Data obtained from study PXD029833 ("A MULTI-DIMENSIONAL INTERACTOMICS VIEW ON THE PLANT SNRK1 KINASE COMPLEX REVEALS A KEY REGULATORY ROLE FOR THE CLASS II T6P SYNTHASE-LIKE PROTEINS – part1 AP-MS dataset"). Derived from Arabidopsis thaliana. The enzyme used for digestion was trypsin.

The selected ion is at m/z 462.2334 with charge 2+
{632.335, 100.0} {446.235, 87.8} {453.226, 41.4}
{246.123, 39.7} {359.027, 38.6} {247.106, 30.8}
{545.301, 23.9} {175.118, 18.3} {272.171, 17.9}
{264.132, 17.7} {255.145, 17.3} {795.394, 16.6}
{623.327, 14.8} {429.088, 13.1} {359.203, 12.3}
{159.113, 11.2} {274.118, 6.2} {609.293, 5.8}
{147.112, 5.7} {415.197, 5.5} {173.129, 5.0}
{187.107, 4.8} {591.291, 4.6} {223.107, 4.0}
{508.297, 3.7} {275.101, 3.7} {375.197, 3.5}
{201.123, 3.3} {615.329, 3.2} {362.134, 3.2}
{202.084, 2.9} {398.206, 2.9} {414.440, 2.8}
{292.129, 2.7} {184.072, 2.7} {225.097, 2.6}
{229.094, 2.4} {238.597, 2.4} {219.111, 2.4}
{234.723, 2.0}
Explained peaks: 175.118 is y1, 272.171 is y2, 359.203 is y3, 446.235 is y4, 545.301 is y5, 632.335 is y6, 795.394 is y7, 398.206 is y7++, 292.129 is b2, 255.145 is y2-NH3, 274.118 is b2-H2O, 275.101 is b2-NH3, 362.134 is b3-NH3, 264.132 is a2, 453.226 is p-H2O++, 159.113 is SV-CO internal, 187.107 is SV internal
Proposed peptide: QYSVSSPR
Confidence: 99%
Modifications: none
Elemental formula: C39H62N12O14
Theoretical neutral mass: 922.4508 Da
Error: +1.5 ppm
Matched intensity: 66%
Bond coverage: 7 of 7
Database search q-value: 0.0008
Observed mass: 922.452 Da
Cleavage: one end was not made by the enzyme
Residues the ladder does not order: none